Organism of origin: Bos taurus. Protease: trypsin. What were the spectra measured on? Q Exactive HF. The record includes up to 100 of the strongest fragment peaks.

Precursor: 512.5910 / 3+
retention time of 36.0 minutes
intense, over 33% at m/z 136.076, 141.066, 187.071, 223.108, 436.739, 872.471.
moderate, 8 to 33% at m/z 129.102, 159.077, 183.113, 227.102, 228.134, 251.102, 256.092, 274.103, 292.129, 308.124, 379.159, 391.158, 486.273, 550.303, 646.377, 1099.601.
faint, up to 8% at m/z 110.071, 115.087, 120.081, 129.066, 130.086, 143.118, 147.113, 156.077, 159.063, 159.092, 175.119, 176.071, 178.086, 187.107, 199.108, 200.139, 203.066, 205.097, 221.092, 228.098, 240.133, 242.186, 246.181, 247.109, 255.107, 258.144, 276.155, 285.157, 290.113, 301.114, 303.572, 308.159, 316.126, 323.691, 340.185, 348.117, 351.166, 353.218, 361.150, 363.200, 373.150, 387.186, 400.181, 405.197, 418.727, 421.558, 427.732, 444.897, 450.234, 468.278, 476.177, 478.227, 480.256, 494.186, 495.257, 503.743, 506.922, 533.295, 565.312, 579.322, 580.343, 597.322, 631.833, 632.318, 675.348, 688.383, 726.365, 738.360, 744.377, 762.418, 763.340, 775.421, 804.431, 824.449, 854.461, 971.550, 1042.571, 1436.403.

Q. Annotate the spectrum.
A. 129.066 int. GA, 129.102 y1-H2O, 130.086 y1-NH3, 136.076 imm(Y), 147.113 y1, 159.077 a2, 187.071 b2, 199.108 int. PE-CO, 203.066 int. DS, 221.092 int. YG, 223.108 int. SY-CO, 227.102 int. PE, 228.134 int. GAV, 242.186 int. LK, 251.102 int. SY, 256.092 b3-H2O, 258.144 y2-H2O, 274.103 b3, 276.155 y2, 290.113 int. SYG-H2O, 292.129 int. YGA, 308.124 int. SYG, 323.691 y5++, 340.185 int. PEL, 379.159 int. SYGA, 387.186 y3-H2O, 405.197 y3, 421.558 y11+++, 427.732 y7-H2O++, 436.739 y7++, 468.278 int. PELK, 476.177 b5-H2O, 486.273 y8++, 494.186 b5, 533.295 y4, 550.303 y10++, 597.322 int. PELKE, 631.833 y11++, 646.377 y5, 675.348 y12++, 726.365 int. PELKEE, 775.421 y6, 854.461 y7-H2O, 872.471 y7, 1042.571 y9, 1099.601 y10

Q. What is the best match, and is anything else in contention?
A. ADSYGAVPELKEEK
Certainty: 0.99